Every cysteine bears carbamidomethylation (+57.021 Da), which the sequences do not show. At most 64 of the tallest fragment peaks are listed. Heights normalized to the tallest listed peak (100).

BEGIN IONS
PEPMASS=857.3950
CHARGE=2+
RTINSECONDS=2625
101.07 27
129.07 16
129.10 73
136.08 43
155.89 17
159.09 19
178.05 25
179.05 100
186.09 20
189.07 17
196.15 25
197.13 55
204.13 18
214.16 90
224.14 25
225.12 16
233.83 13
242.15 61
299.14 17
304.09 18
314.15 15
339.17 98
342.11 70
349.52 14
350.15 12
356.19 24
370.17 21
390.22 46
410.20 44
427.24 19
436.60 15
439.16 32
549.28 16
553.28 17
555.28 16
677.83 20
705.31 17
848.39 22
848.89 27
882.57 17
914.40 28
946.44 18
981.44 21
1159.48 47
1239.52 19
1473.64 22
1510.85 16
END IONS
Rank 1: QINAQGTSDSEKLYC
Assignment confidence: 0.99
PTMs: only the fixed ones; Formula: C70H112N20O28S; Calculated monoisotopic mass: 1712.7676 Da; Mass error: +4.6 ppm; Share of listed intensity explained: 57%; Bond coverage: 7 of 14; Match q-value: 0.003; Source protein: ATP synthase subunit alpha, mitochondrial (ATPA, P26854); Organism: Marchantia polymorpha; Neutral mass: 1712.775 Da; Cleavage: one end was not made by the enzyme; Residues the ladder does not order: Q1-I2, G6-S8, D9-L13
Matched peaks: 179.05: y1; 342.11: y2; 914.40: y7; 1159.48: y10; 242.15: b2; 356.19: b3; 427.24: b4; 555.28: b5; 224.14: b2-H2O; 225.12: b2-NH3; 339.17: b3-NH3; 410.20: b4-NH3; 677.83: b13-H2O²⁺; 101.07: a1; 214.16: a2; 848.39: p-H2O²⁺; 848.89: p-NH3²⁺; 186.09: NA internal; 314.15: NAQ internal; 136.08: Imm-Y

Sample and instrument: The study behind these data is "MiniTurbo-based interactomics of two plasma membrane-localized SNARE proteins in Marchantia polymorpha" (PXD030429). Material from Marchantia polymorpha was analysed. The study sets up miniTurbo-based proximity biotin labelling in the liverwort Marchantia polymorpha, using the plasma membrane SNARE proteins MpSYP12A and MpSYP13B as baits. Streptavidin pulldowns are compared with a Myc co-immunoprecipitation approach to identify candidate interactors of each SNARE. The digest was prepared with trypsin. Spectra from Q Exactive, fragmentation method HCD.